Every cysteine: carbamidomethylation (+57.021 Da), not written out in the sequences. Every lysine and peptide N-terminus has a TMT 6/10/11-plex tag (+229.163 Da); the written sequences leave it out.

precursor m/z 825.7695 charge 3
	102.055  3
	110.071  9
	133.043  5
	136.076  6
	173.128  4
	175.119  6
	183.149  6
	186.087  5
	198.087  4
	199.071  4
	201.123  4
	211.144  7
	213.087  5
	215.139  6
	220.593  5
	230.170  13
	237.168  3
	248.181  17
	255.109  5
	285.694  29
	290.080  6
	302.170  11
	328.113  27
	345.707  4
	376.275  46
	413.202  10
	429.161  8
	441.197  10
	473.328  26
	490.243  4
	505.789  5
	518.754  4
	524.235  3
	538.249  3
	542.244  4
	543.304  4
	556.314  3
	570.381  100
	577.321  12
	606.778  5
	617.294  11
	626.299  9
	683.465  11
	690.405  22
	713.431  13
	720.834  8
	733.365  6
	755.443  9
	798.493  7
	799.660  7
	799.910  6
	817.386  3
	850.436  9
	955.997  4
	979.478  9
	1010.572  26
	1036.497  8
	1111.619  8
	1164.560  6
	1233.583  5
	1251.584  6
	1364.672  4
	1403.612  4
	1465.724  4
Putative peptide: M[Oxidation]SILCEGQSITPDDLPPK 99%
Calculated mass: 2474.2802 Da
Intensity explained: 73%
Cleavages seen: 14 of 17
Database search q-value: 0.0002
Protein's organism: Oceanidesulfovibrio marinus
Stretches of unproven order: M1-I3, P12-D13
Fragment annotation: imm. E (102.055), imm. C(cam) (133.043), SI-CO internal (173.128), LP-CO internal (183.149), GQ internal (186.087), SI internal (201.123), LP internal (211.144), PD internal (213.087), IT internal (215.139), tag ion (230.170), y2^2+ (237.168), y3^2+ (285.694), CE internal (290.080), SIT internal (302.170), PDD internal (328.113), y1 (376.275), TPDD internal (429.161), PDDL internal (441.197), y2 (473.328), y7^2+ (505.789), PDDLP internal (538.249), y8^2+ (556.314), y3 (570.381), b3 (577.321), y4 (683.465), b4 (690.405), y5 (798.493), b5 (850.436), b6 (979.478), y7 (1010.572), b7 (1036.497), y8 (1111.619), b8 (1164.560), b9-H2O (1233.583), b9 (1251.584), b10 (1364.672), b11 (1465.724)

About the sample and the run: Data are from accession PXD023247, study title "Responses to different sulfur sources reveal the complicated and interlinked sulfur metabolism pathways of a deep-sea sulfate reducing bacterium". Derived from Oceanidesulfovibrio marinus. Recorded for this sample: run type: fraction series; strain: CS1; material: cells. The sample was digested using trypsin. Note that the data were acquired on Q Exactive Plus with HCD fragmentation.